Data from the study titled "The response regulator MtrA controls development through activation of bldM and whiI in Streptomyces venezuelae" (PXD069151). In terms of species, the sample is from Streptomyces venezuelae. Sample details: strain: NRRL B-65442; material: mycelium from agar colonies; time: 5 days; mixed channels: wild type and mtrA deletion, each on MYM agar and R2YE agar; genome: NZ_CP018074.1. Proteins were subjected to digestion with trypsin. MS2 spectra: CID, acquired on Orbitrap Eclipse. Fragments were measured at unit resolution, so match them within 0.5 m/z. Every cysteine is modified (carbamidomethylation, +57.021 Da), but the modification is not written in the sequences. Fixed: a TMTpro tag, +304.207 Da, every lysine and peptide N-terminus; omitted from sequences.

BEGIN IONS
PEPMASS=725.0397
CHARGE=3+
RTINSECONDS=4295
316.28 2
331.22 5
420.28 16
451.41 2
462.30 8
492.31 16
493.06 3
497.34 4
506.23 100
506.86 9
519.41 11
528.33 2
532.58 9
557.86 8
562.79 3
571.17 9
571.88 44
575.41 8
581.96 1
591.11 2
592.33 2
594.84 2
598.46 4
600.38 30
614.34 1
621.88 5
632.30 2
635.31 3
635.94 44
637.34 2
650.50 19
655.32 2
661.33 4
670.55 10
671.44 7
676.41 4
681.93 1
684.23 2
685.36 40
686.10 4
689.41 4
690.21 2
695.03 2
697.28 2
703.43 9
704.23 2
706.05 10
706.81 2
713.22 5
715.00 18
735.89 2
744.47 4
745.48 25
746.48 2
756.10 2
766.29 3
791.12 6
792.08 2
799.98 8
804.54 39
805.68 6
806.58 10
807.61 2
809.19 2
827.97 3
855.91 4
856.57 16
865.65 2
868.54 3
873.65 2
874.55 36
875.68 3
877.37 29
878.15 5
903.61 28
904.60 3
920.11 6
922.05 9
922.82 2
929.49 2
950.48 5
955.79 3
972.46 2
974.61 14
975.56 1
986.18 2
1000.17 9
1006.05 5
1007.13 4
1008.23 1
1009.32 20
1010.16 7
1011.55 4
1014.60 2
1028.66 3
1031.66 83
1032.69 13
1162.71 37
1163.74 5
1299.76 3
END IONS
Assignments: 331.22 y3, 420.28 b1, 462.30 y4, 506.23 b6^2, 519.41 b2, 571.88 b7^2, 575.41 y5, 598.46 b3-H2O, 600.38 b8^2, 635.94 b9^2, 650.50 y12^2, 685.36 b10^2, 703.43 y6, 706.05 y13-H2O^2, 715.00 y13^2, 745.48 b4, 746.48 b4 M+1, 799.98 b12^2, 804.54 y7, 805.68 y7 M+1, 827.97 y15^2, 856.57 b13^2 or b5-H2O, 874.55 b5, 875.68 b5 M+1, 877.37 y16^2, 903.61 y8, 904.60 y8 M+1, 922.05 b14^2, 974.61 y9, 975.56 y9 M+1, 1000.17 b16^2, 1011.55 b6, 1031.66 y10, 1032.69 y10 M+1, 1162.71 y11, 1163.74 y11 M+1, 1299.76 y12
Putative peptide: DVPEEHMGAVTQLMGVR [99%]
PTMs: only the fixed ones | Elemental formula: C86[13C]7H154N24[15N]2O29S2 | Error: -0.9 ppm | Explained intensity: 75% | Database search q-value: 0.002 | Protein's organism: Streptomyces venezuelae | Termini: one end was not made by the enzyme | Residues whose order the peaks leave open: P3-E4, G15-V16